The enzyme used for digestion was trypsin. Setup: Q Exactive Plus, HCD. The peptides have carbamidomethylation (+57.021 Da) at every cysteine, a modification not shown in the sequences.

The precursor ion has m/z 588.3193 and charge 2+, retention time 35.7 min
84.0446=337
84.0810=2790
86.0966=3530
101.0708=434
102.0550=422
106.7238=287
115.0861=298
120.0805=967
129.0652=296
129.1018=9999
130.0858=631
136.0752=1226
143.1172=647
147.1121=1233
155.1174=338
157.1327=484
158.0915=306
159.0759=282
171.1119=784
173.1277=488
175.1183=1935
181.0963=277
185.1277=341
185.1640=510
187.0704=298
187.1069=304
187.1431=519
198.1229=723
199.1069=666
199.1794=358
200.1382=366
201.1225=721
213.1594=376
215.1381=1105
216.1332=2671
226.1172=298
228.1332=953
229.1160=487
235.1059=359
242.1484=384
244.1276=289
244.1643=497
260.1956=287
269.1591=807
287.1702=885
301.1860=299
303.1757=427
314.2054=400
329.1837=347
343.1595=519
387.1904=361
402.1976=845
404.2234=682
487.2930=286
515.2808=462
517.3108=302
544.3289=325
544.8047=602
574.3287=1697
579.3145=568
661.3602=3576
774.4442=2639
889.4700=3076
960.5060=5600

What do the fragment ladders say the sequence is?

Precursor record: m/z 588.3193 | charge 2+ | neutral mass 1174.624 Da.

y ions in order from the C-terminus, measured from water plus a proton (19.018):
y1 175.1183: +156.1005 = R
y? 303.1757: +128.0574 = a gap consistent with Q, or A + G
y? 404.2234: +101.0477 = T
y? 517.3108: +113.0874 = L/I
y? 574.3287: +57.0179 = G
y? 661.3602: +87.0315 = S
y? 774.4442: +113.0840 = L/I
y? 889.4700: +115.0258 = D
y? 960.5060: +71.0360 = A
MH+ minus the last y ion: 215.13 = a gap consistent with K + S

b series (read from the N-terminus; start 1.007, a proton):
b2 216.1332: +215.1259 = a gap consistent with K + S
b3 287.1702: +71.0370 = A
b4 402.1976: +115.0274 = D
b5 515.2808: +113.0832 = L/I

Result: (215.1259 Da)ADLSGLT(128.0574 Da)R, incomplete where a mass is shown. L = Leu or Ile.

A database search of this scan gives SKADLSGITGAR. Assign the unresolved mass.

Gap 215.1259 -> SK (215.127)
Gap 128.0574 -> GA (128.059)
Calculated mass 1174.631 Da; observed 1174.624 Da.

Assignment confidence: 0.90
Fragment assignments:
mz,ion
960.5060,y10+
661.3602,y7+
86.0966,Imm-L/I
889.4700,y9+
84.0810,Imm-K-NH3
216.1332,b2+
774.4442,y8+
175.1183,y1+
574.3287,y6+
215.1381,internal-IT
287.1702,b3+
402.1976,b4+
269.1591,b3-H2O+
171.1119,internal-GI
198.1229,b2-H2O+
201.1225,internal-LS
404.2234,y4+
199.1069,b2-NH3+
143.1172,internal-GI-CO
544.8047,y11++
579.3145,p-H2O++
187.1431,internal-IT-CO
173.1277,internal-LS-CO
229.1160,internal-DL
515.2808,b5+
101.0708,internal-GA-CO
303.1757,y3+
200.1382,internal-KA
158.0915,y1-NH3+
517.3108,y5+
187.0704,internal-AD
129.0652,internal-GA
159.0759,internal-TG